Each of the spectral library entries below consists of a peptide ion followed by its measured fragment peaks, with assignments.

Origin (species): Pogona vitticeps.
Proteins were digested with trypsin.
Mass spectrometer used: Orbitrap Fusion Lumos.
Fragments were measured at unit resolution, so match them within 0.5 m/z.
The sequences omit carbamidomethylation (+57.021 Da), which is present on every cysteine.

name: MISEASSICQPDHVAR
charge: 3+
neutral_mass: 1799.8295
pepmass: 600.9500
mzs: [217.25, 245.25, 482.37, 557.57, 564.28, 581.16, 583.38, 585.66, 590.57, 592.54, 596.59, 626.76, 635.50, 649.23, 657.14, 661.28, 665.10, 671.08, 683.56, 687.30, 688.02, 694.44, 696.26, 716.30, 721.51, 726.59, 732.42, 735.57, 745.38, 770.11, 779.13, 807.40, 814.65, 822.45, 834.29, 845.56, 982.49, 1095.56, 1182.57, 1269.62]
intensities: [91, 20, 19, 18, 27, 17, 22, 17, 20, 26, 37, 22, 36, 20, 19, 21, 21, 36, 17, 20, 28, 89, 19, 17, 20, 21, 17, 26, 30, 20, 100, 20, 17, 29, 18, 17, 72, 19, 22, 20]
ann: ["a2", "b2", "y4", "y15^3", null, null, null, null, null, null, null, null, "y11^2", null, null, null, null, "y12^2", null, null, null, "y6", null, null, null, "y13-H2O^2", null, "y13^2", null, null, "y14^2", null, null, "y7", null, null, "y8", "y9", "y10", "y11"]
Conf.: 99%

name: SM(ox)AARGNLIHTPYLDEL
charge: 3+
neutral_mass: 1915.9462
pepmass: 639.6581
mzs: [243.19, 245.15, 489.33, 534.38, 552.54, 584.95, 590.39, 611.51, 618.38, 628.14, 633.64, 656.48, 677.62, 683.19, 691.70, 692.52, 701.54, 705.65, 712.56, 715.09, 747.50, 756.57, 771.73, 790.76, 791.51, 796.85, 797.64, 819.73, 820.61, 829.15, 836.60, 861.63, 866.50, 879.66, 884.68, 893.69, 930.54, 1067.54, 1104.56, 1168.57]
intensities: [28, 24, 27, 21, 18, 52, 21, 21, 27, 18, 20, 32, 18, 26, 74, 22, 23, 19, 17, 84, 24, 66, 36, 43, 23, 23, 31, 18, 31, 100, 39, 30, 18, 22, 29, 83, 40, 31, 22, 45]
ann: ["y2-H2O", null, "y4", "b10^2", null, "b11^2", "b6", null, null, null, null, null, null, null, null, null, null, null, null, "b13^2", null, null, "b14^2", null, null, null, null, null, null, "b15^2", null, null, null, null, "b16-H2O^2", "b16^2", "b9", "b10", null, "b11"]
Conf.: 99%

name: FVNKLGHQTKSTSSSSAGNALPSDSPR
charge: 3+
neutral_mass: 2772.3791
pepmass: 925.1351
mzs: [359.23, 602.48, 658.37, 758.57, 771.48, 796.55, 802.07, 836.69, 842.55, 845.70, 871.69, 881.16, 907.49, 909.14, 913.64, 920.08, 956.55, 966.80, 984.76, 988.23, 993.65, 1002.28, 1013.51, 1025.52, 1044.76, 1049.84, 1058.57, 1084.59, 1086.74, 1142.97, 1143.77, 1153.66, 1171.57, 1208.77, 1258.61, 1264.38, 1345.69, 1432.70, 1533.73, 1620.79]
intensities: [17, 13, 100, 11, 32, 12, 12, 10, 30, 17, 13, 26, 10, 13, 24, 41, 20, 26, 10, 12, 15, 45, 64, 10, 11, 25, 58, 39, 22, 12, 17, 11, 29, 10, 25, 17, 18, 15, 11, 17]
ann: ["y3", "b5", "y6", "b14^2 or y16-H2O^2", "y7", "b7", "b15^2 or y17-H2O^2", "b16-H2O^2", "y8", "b16^2", null, "b17^2", "b8-NH3", null, null, null, "y9", "b19^2", null, null, null, "b20^2", "y10", "b9", null, null, null, "y11", "y22^2", "y23^2", null, "b10", "y12", null, "y13", "y25^2", "y14", "y15", "y16", "y17"]
Conf.: 99%

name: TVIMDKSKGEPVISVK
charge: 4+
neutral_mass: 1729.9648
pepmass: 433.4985
mzs: [169.29, 173.25, 185.26, 201.25, 217.27, 246.23, 322.02, 333.37, 383.49, 417.27, 418.16, 420.68, 446.42, 473.61, 493.79, 501.34, 504.60, 511.22, 518.31, 521.31, 529.49, 543.21, 544.43, 545.37, 578.58, 586.53, 626.57, 629.44, 642.51, 643.77, 700.59, 709.63, 766.28, 776.36, 828.51, 873.44, 889.46, 972.48, 1043.60, 1085.54]
intensities: [19, 100, 17, 37, 25, 24, 23, 45, 19, 21, 16, 19, 71, 21, 32, 41, 21, 40, 29, 23, 54, 19, 40, 26, 22, 29, 25, 20, 36, 61, 17, 88, 17, 19, 19, 17, 22, 16, 17, 24]
ann: [null, "a2", null, "b2", null, "y2", "y6^2", "y3", null, null, null, null, "y4", "y13^3", null, null, null, "y14^3", null, null, null, null, "y15^3", null, null, "y11^2", null, null, "y6", "b12^2 or y12^2", null, "y13^2", "y14^2", null, "y8", null, null, null, "y10", null]
Conf.: 99%